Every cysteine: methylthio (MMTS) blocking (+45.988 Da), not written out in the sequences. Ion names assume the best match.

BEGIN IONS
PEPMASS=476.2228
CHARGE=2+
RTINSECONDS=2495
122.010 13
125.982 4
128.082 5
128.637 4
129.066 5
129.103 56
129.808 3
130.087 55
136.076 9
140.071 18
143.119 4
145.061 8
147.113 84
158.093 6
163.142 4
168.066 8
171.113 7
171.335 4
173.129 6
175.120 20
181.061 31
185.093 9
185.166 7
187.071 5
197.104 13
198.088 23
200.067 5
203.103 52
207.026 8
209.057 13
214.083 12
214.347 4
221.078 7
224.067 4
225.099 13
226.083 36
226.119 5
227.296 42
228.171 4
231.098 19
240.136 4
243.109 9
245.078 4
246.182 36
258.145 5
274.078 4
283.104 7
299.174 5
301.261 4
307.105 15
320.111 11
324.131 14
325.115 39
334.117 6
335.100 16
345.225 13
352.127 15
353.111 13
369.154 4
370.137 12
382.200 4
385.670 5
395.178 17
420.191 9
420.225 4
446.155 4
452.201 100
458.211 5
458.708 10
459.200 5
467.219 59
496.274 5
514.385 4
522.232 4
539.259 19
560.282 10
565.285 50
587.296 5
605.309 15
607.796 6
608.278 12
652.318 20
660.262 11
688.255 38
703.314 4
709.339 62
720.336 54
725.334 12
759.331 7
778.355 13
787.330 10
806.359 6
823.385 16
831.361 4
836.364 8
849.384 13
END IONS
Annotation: 129.103 y1-18, 130.087 y1-17, 143.119 internal LG-28, 145.061 internal GS, 147.113 y1, 171.113 internal LG, 207.026 internal GC, 225.099 b2-18, 226.083 b2-17, 228.171 y2-18, 240.136 internal GSL-18, 243.109 b2, 246.182 y2, 258.145 internal GSL, 283.104 b3-17, 320.111 internal LGC, 369.154 b4-18, 370.137 b4-17, 395.178 y3, 452.201 y4, 467.219 parent-18(2+), 539.259 b6-18, 565.285 y5, 652.318 y6, 688.255 b7-18, 709.339 y7, 787.330 b8-18, 806.359 y8-17, 823.385 y8
Top candidate: QNGSLGCVK
Estimated probability: 99%
Modified residues: only the fixed ones
Molecular formula: C37H66N12O13S2
Calculated monoisotopic mass: 950.4314 Da
Error: -0.3 ppm
Explained intensity: 51%
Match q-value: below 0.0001

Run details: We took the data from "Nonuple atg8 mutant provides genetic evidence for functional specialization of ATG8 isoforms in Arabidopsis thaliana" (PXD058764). Material from Arabidopsis thaliana was analysed. Sample details: strain: Col-0; material: seedlings, 7-day-old; extract: streptavidin pull-down of biotinylated proteins, on-bead trypsin digest. Cleavage enzyme: trypsin. Recorded with HCD fragmentation (instrument: Orbitrap Exploris 480).